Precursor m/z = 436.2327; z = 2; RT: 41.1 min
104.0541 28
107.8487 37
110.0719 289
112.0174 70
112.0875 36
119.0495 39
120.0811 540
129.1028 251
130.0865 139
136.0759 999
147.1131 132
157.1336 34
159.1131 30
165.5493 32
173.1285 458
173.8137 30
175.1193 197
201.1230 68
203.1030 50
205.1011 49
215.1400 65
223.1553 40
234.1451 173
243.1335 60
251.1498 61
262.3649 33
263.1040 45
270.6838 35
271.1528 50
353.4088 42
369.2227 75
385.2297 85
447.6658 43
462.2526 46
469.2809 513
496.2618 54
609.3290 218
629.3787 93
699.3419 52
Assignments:
136.0759,imm(Y)
120.0811,imm(F)
173.1285,IS-CO internal
129.1028,y1-H2O+
609.3290,y5+
234.1451,y2+
130.0865,y1-NH3+
147.1131,y1+
201.1230,IS internal
462.2526,y4+
263.1040,FD internal
Best candidate: YVFDISK
P(correct): 90%
Alternative assignments: none close
PTMs: none
Formula: C42H62N8O12
Precursor error: +2.4 ppm
Protein: Ferredoxin-like protein (TPE_0917, S5ZZ15)

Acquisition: The sample: organism: Treponema pedis; material: cell pellet. enzyme=trypsin. Data were collected on Q Exactive.